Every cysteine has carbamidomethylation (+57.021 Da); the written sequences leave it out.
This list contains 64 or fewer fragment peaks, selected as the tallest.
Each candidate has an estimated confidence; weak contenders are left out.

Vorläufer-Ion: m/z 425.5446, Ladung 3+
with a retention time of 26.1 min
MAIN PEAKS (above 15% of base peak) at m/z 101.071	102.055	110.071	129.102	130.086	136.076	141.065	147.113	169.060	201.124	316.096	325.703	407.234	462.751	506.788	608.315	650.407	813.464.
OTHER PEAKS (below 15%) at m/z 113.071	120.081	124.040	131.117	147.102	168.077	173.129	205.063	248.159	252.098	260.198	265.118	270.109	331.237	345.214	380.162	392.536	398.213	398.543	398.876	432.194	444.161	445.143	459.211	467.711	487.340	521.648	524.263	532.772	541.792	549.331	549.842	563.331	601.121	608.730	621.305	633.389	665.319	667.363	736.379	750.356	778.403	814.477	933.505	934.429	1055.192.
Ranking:
- QGM[Oxidation]EYYRALK (0.99)
Modified residues: oxidation on M3 | Monoisotopic mass: 1273.6125 Da | Share of listed intensity explained: 57% | Cleavages seen: 6 of 9 | From protein: Acylamino-acid-releasing enzyme (APEH, P13798) | Position in protein: 682-691 | Species: Homo sapiens | Neutral mass: 1273.612 Da | Order not fixed by the main ion series: Q1-E4
Ion assignments:
  129.102 y1-H2O
  130.086 y1-NH3
  147.113 y1
  136.076 immonium Y
  316.096 b3-NH3
  650.407 y5
  407.234 y6++
  462.751 y7-H2O++
  813.464 y6
  169.060 b2-NH3
  101.071 a1
  325.703 y5++
  102.055 immonium E
  168.077 b2-H2O
  331.237 y3
  260.198 y2
  444.161 b4-H2O
  445.143 b4-NH3
  487.340 y4
  205.063 GM[Oxidation] internal

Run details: Species: Homo sapiens. The proteins were cleaved with trypsin. The fragments were produced by HCD.